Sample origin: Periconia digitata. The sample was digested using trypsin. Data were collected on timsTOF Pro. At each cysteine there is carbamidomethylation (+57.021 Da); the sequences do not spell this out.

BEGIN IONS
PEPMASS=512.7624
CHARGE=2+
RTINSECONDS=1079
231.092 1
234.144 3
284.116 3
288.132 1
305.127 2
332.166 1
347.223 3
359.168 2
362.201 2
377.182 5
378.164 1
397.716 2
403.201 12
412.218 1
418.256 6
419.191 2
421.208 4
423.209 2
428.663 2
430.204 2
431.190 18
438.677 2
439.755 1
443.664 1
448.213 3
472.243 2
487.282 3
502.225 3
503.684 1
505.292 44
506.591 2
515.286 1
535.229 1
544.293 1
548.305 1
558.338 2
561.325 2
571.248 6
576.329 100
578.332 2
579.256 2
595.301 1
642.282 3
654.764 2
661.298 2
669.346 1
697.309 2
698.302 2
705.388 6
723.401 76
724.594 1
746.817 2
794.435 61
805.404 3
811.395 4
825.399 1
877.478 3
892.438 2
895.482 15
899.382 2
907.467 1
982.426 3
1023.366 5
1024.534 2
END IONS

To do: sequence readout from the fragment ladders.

Neutral precursor mass: 1023.510 Da, from m/z 512.7624 at charge 2+.

The y ladder begins at 19.018 (water plus a proton) and is read from the C-terminus:
y2 234.144: +215.126 = a gap (could be K + S, in either order)
y3 347.223: +113.079 = L/I
y4 418.256: +71.033 = A
y5 505.292: +87.036 = S
y6 576.329: +71.037 = A
y7 723.401: +147.072 = F
y8 794.435: +71.034 = A
y9 895.482: +101.047 = T
Delta (MH+ - last y): 129.04 = E

Result: ETAFASAL<215.126>, incomplete where a mass is shown. Each L may be isoleucine.

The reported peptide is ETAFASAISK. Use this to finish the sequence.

SK weighs 215.127, for the gap of 215.126.
Its calculated mass is 1023.524 Da, and the precursor gives 1023.510.

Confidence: 99%
Interpreted peaks: 234.14 is y2, 347.22 is y3, 418.26 is y4, 505.29 is y5, 576.33 is y6, 723.40 is y7, 362.20 is y7++, 794.44 is y8, 397.72 is y8++, 895.48 is y9, 231.09 is b2, 487.28 is y5-H2O, 705.39 is y7-H2O, 877.48 is y9-H2O, 284.12 is b3-H2O, 431.19 is b4-H2O, 502.23 is b5-H2O